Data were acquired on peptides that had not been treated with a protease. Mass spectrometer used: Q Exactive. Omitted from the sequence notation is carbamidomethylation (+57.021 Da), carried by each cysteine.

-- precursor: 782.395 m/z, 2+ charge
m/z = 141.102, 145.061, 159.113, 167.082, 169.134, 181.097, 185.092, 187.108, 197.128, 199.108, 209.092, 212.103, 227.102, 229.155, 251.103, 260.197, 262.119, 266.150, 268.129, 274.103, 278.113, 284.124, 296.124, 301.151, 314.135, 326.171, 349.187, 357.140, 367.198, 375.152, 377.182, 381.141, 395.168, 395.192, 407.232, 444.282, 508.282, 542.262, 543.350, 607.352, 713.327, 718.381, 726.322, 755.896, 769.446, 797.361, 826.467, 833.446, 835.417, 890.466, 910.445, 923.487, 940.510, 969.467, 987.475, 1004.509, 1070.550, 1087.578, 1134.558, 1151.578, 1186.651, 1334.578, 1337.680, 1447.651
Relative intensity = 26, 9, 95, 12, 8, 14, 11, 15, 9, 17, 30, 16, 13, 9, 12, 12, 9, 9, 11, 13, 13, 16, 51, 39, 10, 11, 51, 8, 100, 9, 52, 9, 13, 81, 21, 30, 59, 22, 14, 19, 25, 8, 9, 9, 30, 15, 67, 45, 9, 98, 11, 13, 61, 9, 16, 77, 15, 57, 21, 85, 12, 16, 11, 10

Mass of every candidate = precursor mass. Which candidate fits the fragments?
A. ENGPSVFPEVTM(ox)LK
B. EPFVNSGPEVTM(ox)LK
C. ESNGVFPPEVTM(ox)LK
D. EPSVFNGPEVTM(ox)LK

Choice D, EPSVFNGPEVTM(ox)LK. Matched b and y fragment ions: 5 for A, 8 for B, 5 for C and 11 for D.

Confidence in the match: 90%
Peak assignments: 260.197: y2, 407.232: y3, 508.282: y4, 607.352: y5, 833.446: y7, 890.466: y8, 1004.509: y9, 1151.578: y10, 1337.680: y12, 227.102: b2, 314.135: b3, 444.282: y4-CH4SO, 543.350: y5-CH4SO, 718.381: y6-H2O, 769.446: y7-CH4SO, 826.467: y8-CH4SO, 940.510: y9-CH4SO, 987.475: y9-NH3, 1087.578: y10-CH4SO, 1134.558: y10-NH3, 1186.651: y11-CH4SO, 209.092: b2-H2O, 296.124: b3-H2O, 395.192: b4-H2O, 542.262: b5-H2O, 713.327: b7-H2O, 199.108: a2, 159.113: internal SV-CO, 167.082: internal PS-H2O, 185.092: internal PS, 187.108: internal SV, 262.119: internal FN, 284.124: internal GPE, 326.171: internal PEV